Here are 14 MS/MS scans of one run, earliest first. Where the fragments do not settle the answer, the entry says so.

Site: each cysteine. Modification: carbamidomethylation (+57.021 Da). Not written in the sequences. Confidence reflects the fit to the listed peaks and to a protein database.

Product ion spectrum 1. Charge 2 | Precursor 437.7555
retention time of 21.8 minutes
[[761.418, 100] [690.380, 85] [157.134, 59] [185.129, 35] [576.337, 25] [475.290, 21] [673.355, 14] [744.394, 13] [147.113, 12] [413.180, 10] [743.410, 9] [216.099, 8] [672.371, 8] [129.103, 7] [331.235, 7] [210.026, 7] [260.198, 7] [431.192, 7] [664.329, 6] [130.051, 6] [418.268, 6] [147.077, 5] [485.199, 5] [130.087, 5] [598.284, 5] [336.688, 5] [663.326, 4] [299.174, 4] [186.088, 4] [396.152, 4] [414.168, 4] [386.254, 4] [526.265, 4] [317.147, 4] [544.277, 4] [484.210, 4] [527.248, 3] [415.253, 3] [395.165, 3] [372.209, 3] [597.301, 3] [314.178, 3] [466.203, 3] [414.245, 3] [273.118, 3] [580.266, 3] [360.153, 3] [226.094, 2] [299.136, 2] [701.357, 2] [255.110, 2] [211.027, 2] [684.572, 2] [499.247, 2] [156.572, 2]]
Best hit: IANTGSAIK (prob. 99%)
Molecular formula: C37H67N11O13 | Precursor mass error: +5.1 ppm | Intensity explained: 83% | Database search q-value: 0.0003 | Source protein: Collagen alpha-3(VI) chain isoform X2 (COL6A3, A0A6J0UD58) | Location: 1716-1724 | Stretches of unproven order: none
Ion assignments: 761.418 [y8]; 690.380 [y7]; 157.134 [a2]; 185.129 [b2]; 576.337 [y6]; 475.290 [y5]; 673.355 [y7-NH3]; 744.394 [y8-NH3]; 147.113 [y1]; 743.410 [y8-H2O]; 216.099 [int(NT)]; 672.371 [y7-H2O]; 129.103 [y1-H2O]; 331.235 [y3]; 260.198 [y2]; 418.268 [y4]; 130.087 [y1-NH3]; 598.284 [b7-NH3]; 336.688 [y7-H2O++]; 299.174 [b3]; 186.088 [int(AN)]; 526.265 [b6-H2O]; 317.147 [int(TGSA)]; 544.277 [b6]; 527.248 [b6-NH3]; 372.209 [y8-H2O++]; 597.301 [b7-H2O]; 273.118 [int(NTG)]; 360.153 [int(NTGS)]; 255.110 [int(NTG-H2O)]

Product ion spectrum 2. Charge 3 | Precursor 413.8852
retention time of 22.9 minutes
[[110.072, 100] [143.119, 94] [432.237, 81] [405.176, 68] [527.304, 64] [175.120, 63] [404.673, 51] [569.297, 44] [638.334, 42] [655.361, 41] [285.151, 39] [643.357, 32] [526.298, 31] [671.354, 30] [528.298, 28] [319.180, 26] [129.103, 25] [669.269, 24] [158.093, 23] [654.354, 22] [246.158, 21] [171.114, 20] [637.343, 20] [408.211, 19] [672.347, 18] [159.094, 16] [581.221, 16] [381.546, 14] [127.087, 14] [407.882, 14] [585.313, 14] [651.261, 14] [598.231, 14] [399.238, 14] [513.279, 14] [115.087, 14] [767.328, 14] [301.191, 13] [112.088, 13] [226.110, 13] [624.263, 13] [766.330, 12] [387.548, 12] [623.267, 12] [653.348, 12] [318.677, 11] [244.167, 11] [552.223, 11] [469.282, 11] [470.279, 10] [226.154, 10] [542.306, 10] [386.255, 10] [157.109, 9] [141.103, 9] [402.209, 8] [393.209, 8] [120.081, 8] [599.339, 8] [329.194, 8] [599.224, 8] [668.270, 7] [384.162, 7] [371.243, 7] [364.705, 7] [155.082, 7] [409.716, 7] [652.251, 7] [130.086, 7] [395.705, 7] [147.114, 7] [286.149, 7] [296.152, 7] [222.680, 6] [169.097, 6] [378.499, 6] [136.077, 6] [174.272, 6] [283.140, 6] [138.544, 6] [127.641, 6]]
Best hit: REINGTHWAR (prob. 99%)
Molecular formula: C53H82N20O15 | Precursor mass error: +5.6 ppm | Intensity explained: 35% | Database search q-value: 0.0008 | Source protein: Titin (TTN, A0ABM5EUM0) | Location: 17017-17026 | Stretches of unproven order: R1-E2, G5-T6
Ion assignments: 110.072 [imm H]; 432.237 [y3]; 175.120 [y1]; 569.297 [y4]; 285.151 [y4++]; 643.357 [a6]; 671.354 [b6]; 158.093 [y1-NH3]; 246.158 [y2]; 408.211 [parent-NH3+++]; 159.094 [imm W]; 407.882 [parent-H2O+++]; 399.238 [b3]; 513.279 [b4]; 112.088 [imm R-NH3]; 157.109 [y1-H2O]; 371.243 [a3]; 395.705 [b7-H2O++]; 286.149 [b2]

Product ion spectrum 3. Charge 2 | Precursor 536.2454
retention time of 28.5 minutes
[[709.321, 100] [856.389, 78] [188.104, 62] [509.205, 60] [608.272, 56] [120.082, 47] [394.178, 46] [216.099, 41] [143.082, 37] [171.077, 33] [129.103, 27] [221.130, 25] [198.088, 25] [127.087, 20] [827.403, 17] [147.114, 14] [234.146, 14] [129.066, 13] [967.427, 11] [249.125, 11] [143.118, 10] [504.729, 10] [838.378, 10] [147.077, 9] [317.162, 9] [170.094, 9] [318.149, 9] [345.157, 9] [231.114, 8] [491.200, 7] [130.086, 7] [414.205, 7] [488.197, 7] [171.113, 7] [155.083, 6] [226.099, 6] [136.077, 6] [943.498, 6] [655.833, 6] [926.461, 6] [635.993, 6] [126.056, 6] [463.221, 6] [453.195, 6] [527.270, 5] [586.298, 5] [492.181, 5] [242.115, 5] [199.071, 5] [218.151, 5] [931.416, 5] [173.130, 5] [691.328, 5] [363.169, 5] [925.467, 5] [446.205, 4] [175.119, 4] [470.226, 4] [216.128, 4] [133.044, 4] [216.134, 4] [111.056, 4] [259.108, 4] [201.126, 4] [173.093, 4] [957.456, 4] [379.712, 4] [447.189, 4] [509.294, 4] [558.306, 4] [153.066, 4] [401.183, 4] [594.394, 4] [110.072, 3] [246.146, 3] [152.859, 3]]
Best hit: NTFTVDCSK (prob. 99%)
Molecular formula: C44H70N12O17S | Precursor mass error: +5.6 ppm | Intensity explained: 65% | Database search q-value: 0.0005 | Stretches of unproven order: N1-T2
Ion assignments: 709.321 [y6]; 856.389 [y7]; 188.104 [a2]; 509.205 [y4]; 608.272 [y5]; 120.082 [imm F]; 394.178 [y3]; 216.099 [b2]; 129.103 [y1-H2O]; 221.130 [int(TF-CO)]; 198.088 [b2-H2O]; 147.114 [y1]; 234.146 [y2]; 249.125 [int(TF)]; 838.378 [y7-H2O]; 345.157 [b3-H2O]; 231.114 [int(TF-H2O)]; 130.086 [y1-NH3]; 463.221 [int(FTVD)]; 492.181 [y4-NH3]; 199.071 [b2-NH3]; 173.130 [int(TV-CO)]; 363.169 [b3]; 446.205 [b4-H2O]; 133.044 [imm C(cam)]; 216.134 [y2-H2O]; 201.126 [int(TV)]; 447.189 [b4-NH3]

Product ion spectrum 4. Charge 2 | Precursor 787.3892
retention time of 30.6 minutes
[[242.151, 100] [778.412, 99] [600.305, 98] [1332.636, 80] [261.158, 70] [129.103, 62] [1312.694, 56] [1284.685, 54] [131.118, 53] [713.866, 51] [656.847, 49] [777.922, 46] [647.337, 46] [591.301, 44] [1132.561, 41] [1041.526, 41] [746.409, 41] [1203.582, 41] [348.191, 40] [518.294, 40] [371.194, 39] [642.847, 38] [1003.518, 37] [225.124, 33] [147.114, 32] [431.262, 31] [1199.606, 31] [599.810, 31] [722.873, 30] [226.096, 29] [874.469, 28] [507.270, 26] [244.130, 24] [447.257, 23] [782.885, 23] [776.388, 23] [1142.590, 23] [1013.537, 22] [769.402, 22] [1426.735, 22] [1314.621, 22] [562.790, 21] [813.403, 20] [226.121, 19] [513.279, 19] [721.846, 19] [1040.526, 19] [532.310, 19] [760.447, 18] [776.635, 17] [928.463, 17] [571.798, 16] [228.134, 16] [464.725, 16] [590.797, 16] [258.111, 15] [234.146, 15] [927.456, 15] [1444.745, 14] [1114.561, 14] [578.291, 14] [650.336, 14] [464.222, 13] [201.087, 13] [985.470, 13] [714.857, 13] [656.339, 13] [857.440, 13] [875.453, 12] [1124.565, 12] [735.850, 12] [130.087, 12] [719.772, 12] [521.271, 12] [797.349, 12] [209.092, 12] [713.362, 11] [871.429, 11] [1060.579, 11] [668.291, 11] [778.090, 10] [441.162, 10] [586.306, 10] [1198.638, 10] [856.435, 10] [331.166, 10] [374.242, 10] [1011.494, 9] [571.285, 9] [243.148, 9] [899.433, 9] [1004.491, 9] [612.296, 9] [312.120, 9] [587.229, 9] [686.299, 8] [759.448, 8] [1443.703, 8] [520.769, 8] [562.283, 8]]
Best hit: LQEAEEQVEAVNSK (prob. 99%)
Molecular formula: C65H108N18O27 | Precursor mass error: +0.5 ppm | Intensity explained: 33% | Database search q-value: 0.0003 | Stretches of unproven order: L1-Q2
Ion assignments: 242.151 [b2]; 1332.636 [y12]; 129.103 [y1-H2O]; 647.337 [y6]; 1132.561 [y10]; 746.409 [y7]; 1203.582 [y11]; 348.191 [y3]; 518.294 [y5]; 371.194 [b3]; 1003.518 [y9]; 225.124 [b2-NH3]; 147.114 [y1]; 874.469 [y8]; 447.257 [y4]; 1314.621 [y12-H2O]; 721.846 [y13-H2O++]; 928.463 [b8 isotope]; 234.146 [y2]; 927.456 [b8]; 1114.561 [y10-H2O]; 857.440 [y8-NH3]; 130.087 [y1-NH3]; 331.166 [y3-NH3]; 571.285 [b5]
Likely co-fragmented peptide: LNERHYGGLTGLNK, 2+, precursor 786.42. Ions: 228.134 [b2]; 261.158 [y2]; 374.242 [y3]; 431.262 [y4]; 513.279 [b4]; 532.310 [y5]; 650.336 [b5]; 813.403 [b6]; 1040.526 [b9]

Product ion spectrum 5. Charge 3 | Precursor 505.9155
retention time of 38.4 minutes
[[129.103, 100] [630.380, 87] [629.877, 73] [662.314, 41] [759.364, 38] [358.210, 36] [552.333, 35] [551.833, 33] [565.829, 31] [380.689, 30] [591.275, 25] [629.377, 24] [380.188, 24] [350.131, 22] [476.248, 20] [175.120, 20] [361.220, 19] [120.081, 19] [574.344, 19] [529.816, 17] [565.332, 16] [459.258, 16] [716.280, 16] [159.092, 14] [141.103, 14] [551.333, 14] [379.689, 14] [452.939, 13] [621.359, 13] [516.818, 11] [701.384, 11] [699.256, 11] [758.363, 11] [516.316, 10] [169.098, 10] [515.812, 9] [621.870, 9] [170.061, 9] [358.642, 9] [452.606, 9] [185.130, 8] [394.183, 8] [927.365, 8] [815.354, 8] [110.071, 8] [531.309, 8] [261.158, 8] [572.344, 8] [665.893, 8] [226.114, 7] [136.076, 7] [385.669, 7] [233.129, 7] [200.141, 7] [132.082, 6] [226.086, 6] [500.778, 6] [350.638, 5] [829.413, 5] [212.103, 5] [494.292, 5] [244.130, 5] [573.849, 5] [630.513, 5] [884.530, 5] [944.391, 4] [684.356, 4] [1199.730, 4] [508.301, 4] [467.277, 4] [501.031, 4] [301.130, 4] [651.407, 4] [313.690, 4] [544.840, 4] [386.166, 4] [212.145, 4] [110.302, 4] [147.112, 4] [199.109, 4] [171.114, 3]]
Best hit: WYHNDVEITPNK (prob. 99%)
Molecular formula: C69H98N18O21 | Precursor mass error: +6.1 ppm | Intensity explained: 27% | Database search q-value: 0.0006 | Source protein: Titin (TTN, A0ABM5EUM0) | Location: 2245-2256 | Stretches of unproven order: W1-N4
Ion assignments: 129.103 [y1-H2O]; 358.210 [y3]; 350.131 [b5-NH3++]; 459.258 [y4]; 716.280 [b5]; 159.092 [imm W]; 701.384 [y6]; 699.256 [b5-NH3]; 758.363 [parent++]; 358.642 [b5++]; 927.365 [b7-NH3]; 815.354 [b6]; 110.071 [imm H]; 261.158 [y2]; 572.344 [y5]; 136.076 [imm Y]; 244.130 [y2-NH3]; 944.391 [b7]; 684.356 [y6-NH3]; 301.130 [b4++]; 147.112 [y1]
Likely co-fragmented peptide: RLAERFLTAAKPADDSVR, 4+, precursor 504.78. Ions: 175.120 [y1]; 361.220 [y3]; 476.248 [y4]; 591.275 [y5]; 662.314 [y6]; 759.364 [y7]

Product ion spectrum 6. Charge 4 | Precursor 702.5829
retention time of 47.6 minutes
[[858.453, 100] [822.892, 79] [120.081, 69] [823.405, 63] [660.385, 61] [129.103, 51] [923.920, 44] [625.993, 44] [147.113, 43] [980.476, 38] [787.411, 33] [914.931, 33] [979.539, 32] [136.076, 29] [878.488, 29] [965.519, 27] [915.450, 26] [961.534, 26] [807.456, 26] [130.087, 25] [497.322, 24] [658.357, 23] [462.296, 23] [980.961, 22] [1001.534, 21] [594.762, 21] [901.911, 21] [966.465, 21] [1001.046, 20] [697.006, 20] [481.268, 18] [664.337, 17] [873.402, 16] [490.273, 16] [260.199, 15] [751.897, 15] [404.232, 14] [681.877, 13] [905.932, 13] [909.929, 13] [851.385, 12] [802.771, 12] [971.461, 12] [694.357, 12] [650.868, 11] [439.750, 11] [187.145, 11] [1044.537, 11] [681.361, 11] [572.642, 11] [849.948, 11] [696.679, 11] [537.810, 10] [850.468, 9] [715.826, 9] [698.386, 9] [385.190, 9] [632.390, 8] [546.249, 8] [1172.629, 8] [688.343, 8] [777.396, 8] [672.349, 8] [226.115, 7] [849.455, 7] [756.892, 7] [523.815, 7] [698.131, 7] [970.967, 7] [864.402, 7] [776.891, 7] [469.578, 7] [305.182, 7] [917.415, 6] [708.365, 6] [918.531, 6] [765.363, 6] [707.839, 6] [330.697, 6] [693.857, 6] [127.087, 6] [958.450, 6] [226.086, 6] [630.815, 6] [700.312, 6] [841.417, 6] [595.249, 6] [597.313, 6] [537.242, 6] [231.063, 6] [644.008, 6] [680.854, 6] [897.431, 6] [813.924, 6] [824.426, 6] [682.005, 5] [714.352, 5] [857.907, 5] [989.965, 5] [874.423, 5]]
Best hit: YKM[+15.9949]NFPAEEEFPDLTKHNNHMAK (prob. 90%)
Molecular formula: C124H183N33O38S2 | Precursor mass error: +6.5 ppm | Intensity explained: 18% | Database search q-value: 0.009 | Source protein: Creatine kinase M-type (CKM, A0A6J0T6F6) | Location: 10-32 | Stretches of unproven order: Y1-F5, P6-E8, F11-D13, T15-K16, H17-A22
Ion assignments: 120.081 [imm F]; 129.103 [y1-H2O]; 147.113 [y1]; 136.076 [imm Y]; 130.087 [y1-NH3]; 905.932 [y15++]; 851.385 [y7]; 694.357 [y12-H2O++]; 777.396 [y13++ isotope]; 864.402 [b14++]; 776.891 [y13++]; 700.312 [b5]; 841.417 [y14++]; 597.313 [y10++]; 897.431 [y15-NH3++]

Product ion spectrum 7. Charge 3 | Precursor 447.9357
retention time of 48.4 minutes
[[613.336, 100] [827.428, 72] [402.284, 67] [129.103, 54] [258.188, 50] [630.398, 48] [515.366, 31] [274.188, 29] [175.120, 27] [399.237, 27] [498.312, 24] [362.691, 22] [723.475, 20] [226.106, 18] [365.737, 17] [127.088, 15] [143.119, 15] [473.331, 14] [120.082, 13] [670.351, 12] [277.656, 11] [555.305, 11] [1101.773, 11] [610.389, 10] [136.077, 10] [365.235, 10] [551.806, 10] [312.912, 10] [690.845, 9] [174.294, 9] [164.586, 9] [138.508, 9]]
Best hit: RLEVDVDIKVR (prob. 99%)
Molecular formula: C58H104N18O18 | Precursor mass error: +5.7 ppm | Intensity explained: 63% | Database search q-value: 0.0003 | Source protein: Fibrinogen alpha chain (FGA, A0A6J0SKZ0) | Location: 182-192 | Stretches of unproven order: R1-E3
Ion assignments: 613.336 [b5]; 827.428 [b7]; 402.284 [y3]; 258.188 [y4++]; 630.398 [y5]; 515.366 [y4]; 274.188 [y2]; 175.120 [y1]; 399.237 [b3]; 498.312 [b4]; 127.088 [b2-NH3++]; 365.235 [y6++]

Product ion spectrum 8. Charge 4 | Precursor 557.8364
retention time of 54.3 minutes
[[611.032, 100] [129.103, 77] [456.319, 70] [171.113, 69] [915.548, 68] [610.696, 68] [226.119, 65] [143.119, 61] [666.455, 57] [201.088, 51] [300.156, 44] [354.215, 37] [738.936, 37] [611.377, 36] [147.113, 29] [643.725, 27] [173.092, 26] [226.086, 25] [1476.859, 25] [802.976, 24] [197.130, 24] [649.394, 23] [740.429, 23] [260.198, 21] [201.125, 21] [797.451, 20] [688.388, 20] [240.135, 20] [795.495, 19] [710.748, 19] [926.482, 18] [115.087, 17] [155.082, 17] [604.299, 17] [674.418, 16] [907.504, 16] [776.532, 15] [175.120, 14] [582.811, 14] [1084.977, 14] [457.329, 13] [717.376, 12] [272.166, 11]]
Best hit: VAEVPQKPVVEEKEPIPVLK (prob. 90%)
Molecular formula: C103H174N24O30 | Precursor mass error: +15.1 ppm | Intensity explained: 71% | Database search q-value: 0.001 | Source protein: Titin (TTN, A0ABM5EUM0) | Location: 12411-12430 | Stretches of unproven order: V1-A2, P5-Q6, P8-K13, P15-I16, P17-V18
Ion assignments: 611.032 [y16+++ isotope]; 129.103 [y1-H2O]; 456.319 [y4]; 171.113 [b2]; 915.548 [y16++]; 610.696 [y16+++]; 226.119 [int(PQ)]; 143.119 [a2]; 666.455 [y6]; 201.088 [int(AE)]; 300.156 [b3]; 354.215 [int(PQK)]; 738.936 [y13++]; 147.113 [y1]; 643.725 [y17+++]; 173.092 [int(AE-CO)]; 1476.859 [y13]; 802.976 [y14++]; 197.130 [int(VP)]; 260.198 [y2]; 795.495 [y7]

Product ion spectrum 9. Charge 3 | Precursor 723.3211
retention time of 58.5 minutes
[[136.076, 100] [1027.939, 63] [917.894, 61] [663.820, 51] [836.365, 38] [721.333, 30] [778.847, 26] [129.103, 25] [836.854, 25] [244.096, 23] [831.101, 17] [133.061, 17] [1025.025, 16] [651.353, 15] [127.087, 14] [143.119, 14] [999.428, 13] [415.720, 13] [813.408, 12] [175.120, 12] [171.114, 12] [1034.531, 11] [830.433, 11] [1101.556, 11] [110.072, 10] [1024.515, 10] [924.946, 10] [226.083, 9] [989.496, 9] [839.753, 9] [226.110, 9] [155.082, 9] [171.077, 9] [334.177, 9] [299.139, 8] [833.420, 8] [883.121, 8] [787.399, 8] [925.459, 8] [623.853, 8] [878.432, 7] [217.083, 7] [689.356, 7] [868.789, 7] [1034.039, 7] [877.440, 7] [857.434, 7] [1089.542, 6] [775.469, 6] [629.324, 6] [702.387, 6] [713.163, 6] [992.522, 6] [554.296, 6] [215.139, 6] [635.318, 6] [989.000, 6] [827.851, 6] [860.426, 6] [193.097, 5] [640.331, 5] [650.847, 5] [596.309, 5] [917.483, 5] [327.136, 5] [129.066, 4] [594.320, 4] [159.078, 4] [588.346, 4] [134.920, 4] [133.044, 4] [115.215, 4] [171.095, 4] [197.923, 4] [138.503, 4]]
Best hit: IGYYDDDGYFEPSPSMRR (prob. 99%)
Molecular formula: C96H134N24O32S | Precursor mass error: +4.5 ppm | Intensity explained: 51% | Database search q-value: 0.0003 | Stretches of unproven order: G8-E11, P12-R17
Ion assignments: 136.076 [imm Y]; 1027.939 [y17++]; 917.894 [y15++]; 663.820 [y11++]; 836.365 [y14++]; 721.333 [y12++]; 778.847 [y13++]; 143.119 [a2]; 999.428 [y16++]; 415.720 [y7++]; 813.408 [y7-NH3]; 175.120 [y1]; 171.114 [b2]; 830.433 [y7]; 334.177 [b3]; 299.139 [int(YY-CO)]; 629.324 [y5-NH3]; 827.851 [y14-NH3++]; 327.136 [int(YY)]

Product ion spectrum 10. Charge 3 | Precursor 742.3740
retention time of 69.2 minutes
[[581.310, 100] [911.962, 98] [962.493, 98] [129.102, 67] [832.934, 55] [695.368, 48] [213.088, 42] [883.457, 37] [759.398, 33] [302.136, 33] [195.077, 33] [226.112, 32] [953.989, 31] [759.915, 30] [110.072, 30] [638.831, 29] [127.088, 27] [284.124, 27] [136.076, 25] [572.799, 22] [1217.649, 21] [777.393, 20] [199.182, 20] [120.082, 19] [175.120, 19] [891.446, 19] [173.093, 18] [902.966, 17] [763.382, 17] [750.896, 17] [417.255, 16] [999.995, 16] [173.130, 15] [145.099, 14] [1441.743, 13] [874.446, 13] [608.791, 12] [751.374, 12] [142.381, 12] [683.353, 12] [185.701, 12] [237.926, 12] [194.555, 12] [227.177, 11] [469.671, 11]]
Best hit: [+42.0106]-STATGTFQLDQPLNYRGGTR (prob. 90%)
Molecular formula: C95H149N29O33 | Precursor mass error: +5.8 ppm | Intensity explained: 58% | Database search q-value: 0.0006 | Source protein: 4-trimethylaminobutyraldehyde dehydrogenase isoform X1 (ALDH9A1, A0A6J0VAX6) | Location: 23-42 | Stretches of unproven order: S1-A3, Q11-T19
Ion assignments: 581.310 [y10++]; 911.962 [y16++]; 962.493 [y17++]; 832.934 [y14++]; 695.368 [y12++]; 213.088 [b2-H2O]; 883.457 [y15++]; 759.398 [y13++]; 302.136 [b3]; 638.831 [y11++]; 284.124 [b3-H2O]; 136.076 [imm Y]; 572.799 [y10-NH3++]; 120.082 [imm F]; 175.120 [y1]; 173.093 [int(TA)]; 902.966 [y16-H2O++]; 145.099 [int(TA-CO)]; 874.446 [y15-H2O++]

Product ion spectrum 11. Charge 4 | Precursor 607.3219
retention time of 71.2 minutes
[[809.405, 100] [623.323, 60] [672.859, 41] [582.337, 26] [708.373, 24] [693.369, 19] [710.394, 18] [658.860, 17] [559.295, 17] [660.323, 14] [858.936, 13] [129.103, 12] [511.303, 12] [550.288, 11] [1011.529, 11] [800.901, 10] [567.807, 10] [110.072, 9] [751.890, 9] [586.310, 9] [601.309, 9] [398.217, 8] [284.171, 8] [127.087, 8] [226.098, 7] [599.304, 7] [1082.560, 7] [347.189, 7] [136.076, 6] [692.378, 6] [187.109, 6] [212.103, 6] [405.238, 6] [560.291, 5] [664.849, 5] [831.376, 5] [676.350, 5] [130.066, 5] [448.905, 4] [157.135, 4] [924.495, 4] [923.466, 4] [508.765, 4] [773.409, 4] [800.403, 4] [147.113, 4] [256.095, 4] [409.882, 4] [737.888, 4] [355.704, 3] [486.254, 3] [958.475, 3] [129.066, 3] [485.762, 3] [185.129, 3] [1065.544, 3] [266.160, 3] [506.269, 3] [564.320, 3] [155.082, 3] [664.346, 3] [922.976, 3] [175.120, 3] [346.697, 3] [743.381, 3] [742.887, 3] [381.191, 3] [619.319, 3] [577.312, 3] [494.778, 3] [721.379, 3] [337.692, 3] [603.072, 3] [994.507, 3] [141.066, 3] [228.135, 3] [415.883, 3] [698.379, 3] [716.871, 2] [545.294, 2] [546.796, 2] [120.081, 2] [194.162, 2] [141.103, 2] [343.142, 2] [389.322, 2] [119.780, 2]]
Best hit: RETSRLSWTQVASDVQALNHK (prob. 99%)
Molecular formula: C103H168N34O34 | Precursor mass error: +5.1 ppm | Intensity explained: 71% | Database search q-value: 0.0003 | Stretches of unproven order: R1-W8
Ion assignments: 809.405 [b14++]; 623.323 [b10++]; 672.859 [b11++]; 582.337 [y5]; 708.373 [b12++]; 693.369 [y6-NH3]; 710.394 [y6]; 559.295 [b9++]; 858.936 [b15++]; 129.103 [y1-H2O]; 511.303 [y4]; 550.288 [b9-H2O++]; 1011.529 [y9]; 800.901 [b14-NH3++]; 110.072 [imm H]; 751.890 [b13++]; 398.217 [y3]; 284.171 [y2]; 1082.560 [y10]; 347.189 [y6-NH3++]; 405.238 [y7++]; 664.849 [b11-NH3++ isotope]; 448.905 [b11+++]; 157.135 [int(AL-CO)]; 924.495 [y8]; 508.765 [b8++]; 800.403 [b14-H2O++]; 147.113 [y1]; 355.704 [y6++]; 958.475 [b17++]; 185.129 [int(AL)]; 1065.544 [y10-NH3]; 266.160 [y2-H2O]; 506.269 [y9++]; 664.346 [b11-NH3++]; 922.976 [b16++]; 743.381 [b13-NH3++]; 742.887 [b13-H2O++]; 381.191 [y3-NH3]; 603.072 [parent-NH3++++]; 994.507 [y9-NH3]; 228.135 [int(QV)]; 415.883 [b10+++]

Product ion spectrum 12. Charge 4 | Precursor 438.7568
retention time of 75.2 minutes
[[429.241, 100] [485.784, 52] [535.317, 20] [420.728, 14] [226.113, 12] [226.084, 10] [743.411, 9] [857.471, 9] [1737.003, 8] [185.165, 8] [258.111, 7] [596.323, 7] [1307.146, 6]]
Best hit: VGEAVNLVIPFQGRPR (prob. 60%)
Ion assignments: 429.241 [y7++]; 485.784 [y8++]; 535.317 [y9++]; 420.728 [y7-NH3++]; 857.471 [y7]; 258.111 [int(GEA)]; 596.323 [y5-NH3]

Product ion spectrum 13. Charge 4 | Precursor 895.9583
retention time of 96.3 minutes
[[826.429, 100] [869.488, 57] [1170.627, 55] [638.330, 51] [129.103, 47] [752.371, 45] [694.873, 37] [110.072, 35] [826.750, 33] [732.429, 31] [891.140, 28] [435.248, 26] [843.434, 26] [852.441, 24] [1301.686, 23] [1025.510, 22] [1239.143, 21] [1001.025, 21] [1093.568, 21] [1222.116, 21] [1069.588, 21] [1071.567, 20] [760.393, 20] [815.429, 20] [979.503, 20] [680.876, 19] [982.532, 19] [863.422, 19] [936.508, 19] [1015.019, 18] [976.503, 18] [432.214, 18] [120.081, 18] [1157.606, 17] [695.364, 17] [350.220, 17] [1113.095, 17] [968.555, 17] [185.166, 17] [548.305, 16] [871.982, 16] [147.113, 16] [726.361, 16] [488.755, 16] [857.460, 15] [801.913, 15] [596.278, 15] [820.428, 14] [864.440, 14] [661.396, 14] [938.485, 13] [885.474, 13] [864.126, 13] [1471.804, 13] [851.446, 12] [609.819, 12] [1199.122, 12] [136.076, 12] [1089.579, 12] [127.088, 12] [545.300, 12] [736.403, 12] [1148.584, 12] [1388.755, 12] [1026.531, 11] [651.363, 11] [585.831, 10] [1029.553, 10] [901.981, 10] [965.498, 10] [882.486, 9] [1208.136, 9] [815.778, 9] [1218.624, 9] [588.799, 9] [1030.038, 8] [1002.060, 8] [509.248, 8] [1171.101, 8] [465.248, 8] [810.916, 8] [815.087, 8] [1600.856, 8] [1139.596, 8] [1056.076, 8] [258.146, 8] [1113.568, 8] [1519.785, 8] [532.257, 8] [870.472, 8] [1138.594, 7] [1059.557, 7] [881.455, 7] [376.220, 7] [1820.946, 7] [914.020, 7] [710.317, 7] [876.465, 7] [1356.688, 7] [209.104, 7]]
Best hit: TRLEQEIAQYRQLLEEGQQEISSVGVSYGGGR (prob. 99%)
Molecular formula: C152H246N46O54 | Precursor mass error: +3.4 ppm | Intensity explained: 24% | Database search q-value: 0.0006 | Source protein: Keratin, type I cytoskeletal 15-like (LOC110074853, A0ABM5GRS4) | Location: 454-485 | Stretches of unproven order: T1-I7, A8-Q9, Y10-R11, Q12-L13, Y28-R32
Ion assignments: 752.371 [y8]; 694.873 [b11++]; 1025.510 [y11]; 1001.025 [b16++]; 1093.568 [b18++]; 1222.116 [b20++]; 1069.588 [b9]; 815.429 [b13++]; 936.508 [b15++]; 1157.606 [b19++]; 695.364 [y7]; 871.982 [b14++]; 596.278 [y6]; 938.485 [y10]; 851.446 [y9]; 136.076 [imm Y]; 1148.584 [b19-H2O++]; 1388.755 [b11]; 1029.553 [b17++]; 509.248 [y5]; 815.087 [b20+++]; 1139.596 [y12 isotope]; 870.472 [b7]; 1138.594 [y12]; 1356.688 [b23-H2O++]

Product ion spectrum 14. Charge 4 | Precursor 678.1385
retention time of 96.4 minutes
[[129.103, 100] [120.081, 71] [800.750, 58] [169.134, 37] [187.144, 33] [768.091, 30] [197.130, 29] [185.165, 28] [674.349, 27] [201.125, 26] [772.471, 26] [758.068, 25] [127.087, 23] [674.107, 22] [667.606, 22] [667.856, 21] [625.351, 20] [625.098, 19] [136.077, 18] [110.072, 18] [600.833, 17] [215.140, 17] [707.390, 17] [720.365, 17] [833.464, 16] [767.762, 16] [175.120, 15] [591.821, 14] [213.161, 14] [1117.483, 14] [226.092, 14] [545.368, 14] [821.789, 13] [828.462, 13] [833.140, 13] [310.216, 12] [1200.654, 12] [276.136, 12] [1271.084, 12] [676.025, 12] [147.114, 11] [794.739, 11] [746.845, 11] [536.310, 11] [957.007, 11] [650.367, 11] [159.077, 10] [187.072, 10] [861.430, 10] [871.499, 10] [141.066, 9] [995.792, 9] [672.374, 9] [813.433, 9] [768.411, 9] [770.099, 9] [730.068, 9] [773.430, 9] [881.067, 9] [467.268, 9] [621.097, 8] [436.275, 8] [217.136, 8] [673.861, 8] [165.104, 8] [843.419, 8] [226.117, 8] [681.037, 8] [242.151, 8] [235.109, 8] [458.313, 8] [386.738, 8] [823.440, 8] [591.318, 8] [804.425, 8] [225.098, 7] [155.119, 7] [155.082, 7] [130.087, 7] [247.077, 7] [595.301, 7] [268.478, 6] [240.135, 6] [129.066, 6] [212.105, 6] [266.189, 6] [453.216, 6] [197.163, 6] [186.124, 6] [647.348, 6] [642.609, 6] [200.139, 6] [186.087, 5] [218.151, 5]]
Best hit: VLPVLFKEELQNVEAEVGEKAVLR (prob. 99%)
Molecular formula: C123H205N31O37 | Precursor mass error: +5.0 ppm | Intensity explained: 29% | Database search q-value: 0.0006 | Source protein: Obscurin isoform X1 (OBSCN, A0ABM5GMK9) | Location: 4892-4915 | Stretches of unproven order: V1-L2, E8-Q11, A15-E16, G18-K20, A21-L23
Ion assignments: 120.081 [imm F]; 768.091 [y20+++ isotope]; 185.165 [a2]; 772.471 [y7]; 625.351 [y22++++ isotope]; 625.098 [y22++++]; 600.833 [y11++]; 707.390 [y13++]; 767.762 [y20+++]; 175.120 [y1]; 591.821 [y11-H2O++]; 213.161 [b2]; 833.140 [y22+++]; 310.216 [b3]; 1200.654 [y11]; 536.310 [y10++]; 957.007 [y17++]; 650.367 [y12++]; 730.068 [y19+++]; 436.275 [y8++]; 681.037 [y18+++]; 458.313 [y4]; 386.738 [y7++]

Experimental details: Organisms in this study: Anolis carolinensis and Pogona vitticeps. Conditions of this sample: material: back skin. The proteins were cleaved with trypsin. Spectra were recorded on Orbitrap Exploris 480 using HCD fragmentation.